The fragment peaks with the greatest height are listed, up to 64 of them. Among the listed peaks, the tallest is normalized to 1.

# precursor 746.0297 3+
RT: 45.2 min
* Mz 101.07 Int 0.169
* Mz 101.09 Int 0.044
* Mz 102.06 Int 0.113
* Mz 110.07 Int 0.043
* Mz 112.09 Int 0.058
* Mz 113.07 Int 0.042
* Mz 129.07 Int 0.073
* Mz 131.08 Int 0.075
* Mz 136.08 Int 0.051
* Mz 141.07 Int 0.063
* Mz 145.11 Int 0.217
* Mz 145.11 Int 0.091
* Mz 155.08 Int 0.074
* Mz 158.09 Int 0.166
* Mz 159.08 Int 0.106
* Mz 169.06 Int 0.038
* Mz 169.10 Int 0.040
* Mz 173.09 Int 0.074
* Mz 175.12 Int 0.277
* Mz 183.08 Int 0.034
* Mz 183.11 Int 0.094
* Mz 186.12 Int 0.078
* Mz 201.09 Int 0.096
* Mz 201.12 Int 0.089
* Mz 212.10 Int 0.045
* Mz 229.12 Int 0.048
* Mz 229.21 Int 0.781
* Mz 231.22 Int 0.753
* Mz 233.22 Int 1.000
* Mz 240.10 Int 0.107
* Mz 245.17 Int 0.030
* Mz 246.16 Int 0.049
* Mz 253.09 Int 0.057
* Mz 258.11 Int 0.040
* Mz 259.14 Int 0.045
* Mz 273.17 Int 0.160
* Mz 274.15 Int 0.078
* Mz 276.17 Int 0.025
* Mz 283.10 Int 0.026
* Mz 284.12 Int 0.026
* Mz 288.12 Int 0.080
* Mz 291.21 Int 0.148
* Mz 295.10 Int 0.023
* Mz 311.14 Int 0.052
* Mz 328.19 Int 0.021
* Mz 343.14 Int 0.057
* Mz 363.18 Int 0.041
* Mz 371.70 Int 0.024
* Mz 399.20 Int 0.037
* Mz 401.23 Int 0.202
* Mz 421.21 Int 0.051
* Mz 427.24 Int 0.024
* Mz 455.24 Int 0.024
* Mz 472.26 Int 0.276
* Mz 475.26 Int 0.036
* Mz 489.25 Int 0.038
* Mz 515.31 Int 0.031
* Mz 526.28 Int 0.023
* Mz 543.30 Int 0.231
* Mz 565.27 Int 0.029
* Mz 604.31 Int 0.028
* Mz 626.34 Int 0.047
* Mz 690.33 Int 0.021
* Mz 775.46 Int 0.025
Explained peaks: y1 (175.12); y2 (276.17); y4 (475.26); y5 (604.31); b1 (273.17); b2 (401.23); b3 (472.26); b4 (543.30); b5 (690.33); y1-NH3 (158.09); y2-NH3 (259.14); b3-NH3 (455.24); b4-NH3 (526.28); b5-CH4SO (626.34); a1 (245.17); a4 (515.31); int(SAE) (288.12); imm Q (101.07); imm E (102.06); imm R-NH3 (112.09); cleaved tag (145.11)
Likeliest peptide: [iTRAQ4plex]-QQAAM[Oxidation]GSQGNLSAEVEQATR
Confidence: high, 90%
Monoisotopic mass: 2235.0672 Da
Cleavages seen: 9 of 19
Species: Mus musculus
Precursor neutral mass: 2235.067 Da
Order taken from the database: G6-V15, Q17-A18

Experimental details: Derived from Mus musculus. Recorded for this sample: strain: 129S1 background; material: striatal synaptosomes; itraq channels: wild type and Igf2 enhancer knockout striatum pools. Digested with trypsin. The instrument in this experiment was Q Exactive.